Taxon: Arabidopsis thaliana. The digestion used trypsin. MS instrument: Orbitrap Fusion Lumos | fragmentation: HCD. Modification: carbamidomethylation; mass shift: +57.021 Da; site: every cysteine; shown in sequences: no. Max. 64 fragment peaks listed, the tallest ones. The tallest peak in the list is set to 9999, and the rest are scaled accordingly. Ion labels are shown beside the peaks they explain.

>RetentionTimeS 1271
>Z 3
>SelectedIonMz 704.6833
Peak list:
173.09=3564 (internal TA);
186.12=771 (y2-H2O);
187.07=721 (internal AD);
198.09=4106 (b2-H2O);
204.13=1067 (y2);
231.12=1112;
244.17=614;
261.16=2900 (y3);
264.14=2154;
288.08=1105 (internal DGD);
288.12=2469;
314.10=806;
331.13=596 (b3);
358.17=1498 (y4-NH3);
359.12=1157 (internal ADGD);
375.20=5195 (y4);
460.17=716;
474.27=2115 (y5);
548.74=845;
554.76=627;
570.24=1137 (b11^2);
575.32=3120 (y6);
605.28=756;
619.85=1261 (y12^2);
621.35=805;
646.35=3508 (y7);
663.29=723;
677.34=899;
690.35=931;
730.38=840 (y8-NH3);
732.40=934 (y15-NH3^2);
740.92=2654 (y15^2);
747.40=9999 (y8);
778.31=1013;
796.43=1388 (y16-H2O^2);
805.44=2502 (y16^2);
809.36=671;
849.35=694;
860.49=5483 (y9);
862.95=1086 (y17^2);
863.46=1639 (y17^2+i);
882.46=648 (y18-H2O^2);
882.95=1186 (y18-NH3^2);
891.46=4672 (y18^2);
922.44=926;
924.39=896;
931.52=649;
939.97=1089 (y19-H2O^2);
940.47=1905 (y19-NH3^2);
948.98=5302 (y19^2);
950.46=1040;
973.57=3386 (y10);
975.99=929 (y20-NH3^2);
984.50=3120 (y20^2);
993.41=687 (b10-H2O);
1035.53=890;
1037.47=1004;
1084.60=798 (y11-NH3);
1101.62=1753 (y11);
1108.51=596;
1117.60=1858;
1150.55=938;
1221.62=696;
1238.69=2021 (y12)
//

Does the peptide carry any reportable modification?
Yes; carbamylation on the N-terminus.

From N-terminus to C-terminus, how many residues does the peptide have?
21 residues.

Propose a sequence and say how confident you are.
[+43.0058]-TADGDEGGKHQLITATVNGGK 85%

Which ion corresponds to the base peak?
At m/z 747.40 the ion is y8, which denotes the last 8 residues (TATVNGGK), charge 1+.

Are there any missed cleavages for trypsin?
1 altogether: after K9.

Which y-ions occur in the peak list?
y2, y3, y4, y5, y6, y7, y8, y9, y10, y11, y12, y15, y16, y17, y18, y19 and y20.

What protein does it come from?
Oxygen-evolving enhancer protein 2-1, chloroplastic (PSBP1, Q42029), residues 212 to 232; the same sequence is also encoded elsewhere (other genes: 2).